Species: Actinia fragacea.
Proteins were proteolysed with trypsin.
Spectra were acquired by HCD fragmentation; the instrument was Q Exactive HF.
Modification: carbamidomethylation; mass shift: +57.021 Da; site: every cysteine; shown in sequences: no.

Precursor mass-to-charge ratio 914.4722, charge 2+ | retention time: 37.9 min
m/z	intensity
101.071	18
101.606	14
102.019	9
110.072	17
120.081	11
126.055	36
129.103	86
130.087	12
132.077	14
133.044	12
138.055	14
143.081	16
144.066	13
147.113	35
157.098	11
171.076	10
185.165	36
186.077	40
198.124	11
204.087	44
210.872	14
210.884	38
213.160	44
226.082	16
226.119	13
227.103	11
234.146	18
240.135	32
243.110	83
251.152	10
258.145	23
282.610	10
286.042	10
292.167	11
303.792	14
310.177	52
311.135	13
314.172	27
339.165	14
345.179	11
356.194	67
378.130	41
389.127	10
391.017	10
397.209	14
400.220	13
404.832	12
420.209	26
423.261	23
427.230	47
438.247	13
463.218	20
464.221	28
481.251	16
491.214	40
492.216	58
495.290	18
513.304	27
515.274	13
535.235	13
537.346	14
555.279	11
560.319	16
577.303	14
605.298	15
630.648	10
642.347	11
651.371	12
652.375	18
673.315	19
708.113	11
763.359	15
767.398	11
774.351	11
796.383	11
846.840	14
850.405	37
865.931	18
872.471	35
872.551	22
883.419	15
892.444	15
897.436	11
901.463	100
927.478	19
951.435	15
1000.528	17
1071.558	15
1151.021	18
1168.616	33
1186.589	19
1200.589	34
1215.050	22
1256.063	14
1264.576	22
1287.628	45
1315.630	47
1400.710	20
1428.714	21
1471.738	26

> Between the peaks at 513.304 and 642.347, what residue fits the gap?
The residue matching the gap of 129.043 is glutamate (E), residue mass 129.043.

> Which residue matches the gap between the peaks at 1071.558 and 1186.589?
It works out to 115.031, which fits aspartate (D) (residue mass 115.027).

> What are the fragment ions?
129.103 is y1-H2O, 130.087 is y1-NH3, 143.081 is b2, 147.113 is y1, 234.146 is y2, 345.179 is y3-H2O, 400.220 is b4, 420.209 is y4, 495.290 is b5-H2O, 513.304 is b5, 535.235 is y5, 642.347 is b6, 901.463 is y9, 927.478 is b9, 1000.528 is y10, 1071.558 is y11, 1186.589 is y12, 1315.630 is y13, 1428.714 is y14

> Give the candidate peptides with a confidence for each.
AAEKIEDAVPAVVDGESK
Probability correct: 99%